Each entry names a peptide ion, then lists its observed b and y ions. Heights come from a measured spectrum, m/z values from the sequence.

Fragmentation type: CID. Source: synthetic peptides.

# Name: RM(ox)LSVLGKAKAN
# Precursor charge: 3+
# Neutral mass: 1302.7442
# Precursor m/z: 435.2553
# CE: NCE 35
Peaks
133.0608   30 y1;
202.1186   3 y4 2+;
204.0979   28 y2;
209.1176   5 b3 2+;
252.6336   97 b4 2+;
266.1661   69 y5 2+;
294.6768   240 y6 2+;
302.1678   21 b5 2+;
304.1438   24 b2;
332.1928   33 y3;
351.2189   295 y7 2+;
358.7098   89 b6 2+;
387.2206   27 b7 2+;
400.7531   48 y8 2+;
403.2299   348 y4;
417.2278   141 b3;
451.2680   17 b8 2+;
500.8111   19 y10 2+;
504.2599   196 b4;
531.3250   134 y5;
550.8340   179 b10 2+;
574.3288   49 y11 2+;
586.3526   245 b11 2+;
588.3464   668 y6;
603.3283   999 b5;
701.4304   134 y7;
716.4124   230 b6;
773.4338   98 b7;
800.4988   6 y8;
901.5288   9 b8;
972.5659   5 b9
$$$$

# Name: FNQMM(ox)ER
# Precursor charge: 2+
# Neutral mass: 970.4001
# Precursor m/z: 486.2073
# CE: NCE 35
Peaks
175.1190   68 y1;
262.1186   386 b2;
291.6223   3 y4 2+;
304.1616   147 y2;
355.6516   111 y5 2+;
390.1772   194 b3;
412.6731   218 y6 2+;
451.1969   311 y3;
521.2177   67 b4;
582.2374   652 y4;
668.2531   50 b5;
710.2960   999 y5;
797.2957   36 b6;
824.3389   105 y6
$$$$

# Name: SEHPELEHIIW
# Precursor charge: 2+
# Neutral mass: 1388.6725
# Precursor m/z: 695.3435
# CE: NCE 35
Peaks
205.0972   17 y1;
217.0819   2 b2;
290.6217   1 b5 2+;
318.1812   124 y2;
347.1638   1 b6 2+;
349.1870   1 y5 2+;
354.1408   72 b3;
431.2653   7 y3;
451.1936   2 b4;
470.2504   1 y7 2+;
480.2145   395 b8 2+;
518.7767   6 y8 2+;
536.7565   919 b9 2+;
568.3242   21 y4;
587.3062   152 y9 2+;
593.2986   999 b10 2+;
651.8275   4 y10 2+;
697.3668   1 y5;
810.4509   9 y6;
822.3629   53 b7;
939.4935   5 y7;
959.4218   124 b8;
1036.5463   156 y8;
1072.5059   243 b9;
1173.6051   5 y9;
1185.5898   43 b10
$$$$

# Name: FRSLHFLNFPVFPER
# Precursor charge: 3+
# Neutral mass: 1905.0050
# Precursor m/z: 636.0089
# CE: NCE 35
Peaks
196.1080   2 b3 2+;
201.1108   10 y3 2+;
304.1616   8 y2;
304.1768   8 b2;
321.1795   48 b5 2+;
324.1792   22 y5 2+;
372.7056   176 y6 2+;
391.2088   26 b3;
394.7137   250 b6 2+;
401.2143   132 y3;
446.2398   67 y7 2+;
451.2558   220 b7 2+;
503.2613   46 y8 2+;
504.2929   54 b4;
508.2773   523 b8 2+;
548.2827   229 y4;
581.8115   999 b9 2+;
630.3378   61 b10 2+;
641.3518   73 b5;
647.3511   116 y5;
679.8720   84 b11 2+;
744.4039   941 y6;
753.4062   107 b12 2+;
758.4090   36 y12 2+;
788.4202   68 b6;
866.4539   103 b14 2+;
879.9756   44 y14 2+;
891.4723   116 y7;
901.5043   66 b7;
1005.5153   176 y8;
1015.5472   63 b8;
1118.5994   33 y9;
1162.6156   110 b9;
1265.6677   5 y10;
1358.7368   1 b11
$$$$